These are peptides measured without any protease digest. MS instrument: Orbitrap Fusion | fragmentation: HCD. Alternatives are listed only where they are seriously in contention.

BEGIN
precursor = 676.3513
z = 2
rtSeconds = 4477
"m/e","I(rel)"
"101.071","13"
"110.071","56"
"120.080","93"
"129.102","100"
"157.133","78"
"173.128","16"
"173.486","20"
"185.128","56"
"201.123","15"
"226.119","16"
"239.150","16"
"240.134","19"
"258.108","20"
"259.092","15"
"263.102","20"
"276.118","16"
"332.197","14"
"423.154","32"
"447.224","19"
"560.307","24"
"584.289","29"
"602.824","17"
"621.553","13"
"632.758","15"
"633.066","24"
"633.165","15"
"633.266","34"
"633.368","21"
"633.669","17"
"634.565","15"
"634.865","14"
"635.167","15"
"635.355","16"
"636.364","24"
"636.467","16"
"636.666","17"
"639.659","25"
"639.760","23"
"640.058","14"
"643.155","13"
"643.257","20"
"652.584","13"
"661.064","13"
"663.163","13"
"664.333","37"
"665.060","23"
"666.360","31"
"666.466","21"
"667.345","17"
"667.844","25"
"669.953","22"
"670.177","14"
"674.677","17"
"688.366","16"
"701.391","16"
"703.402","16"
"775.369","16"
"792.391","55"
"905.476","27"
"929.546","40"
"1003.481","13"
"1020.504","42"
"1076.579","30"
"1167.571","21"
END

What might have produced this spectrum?
* ALFDIQKIM(+15.99)QE, probability 99%

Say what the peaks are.
immonium F 120.080
a2 157.133
b2 185.128
y6 792.391
y8 1020.504
b8 929.546
y5 664.333
y3 423.154
b9 1076.579
y9²⁺ 584.289
y7 905.476
p-H2O²⁺+i 667.844
b5 560.307
y9 1167.571
internal FD 263.102
y2-H2O 258.108
b4 447.224
b10²⁺ 602.824
p-H2O²⁺ 667.345
y2 276.118
y6-NH3 775.369
b6 688.366
y2-NH3 259.092
b3 332.197
immonium Q 101.071
y8-NH3 1003.481

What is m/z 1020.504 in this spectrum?
The signal at m/z 1020.504 is annotated y8: the last 8 residues (DIQKIMQE), charge 1+.

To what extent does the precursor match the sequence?
The expected m/z is 676.3499, making the error +2.0 ppm.

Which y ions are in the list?
y2, y3, y5, y6, y7, y8 and y9.

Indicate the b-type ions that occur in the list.
b2, b3, b4, b5, b6, b8, b9 and b10.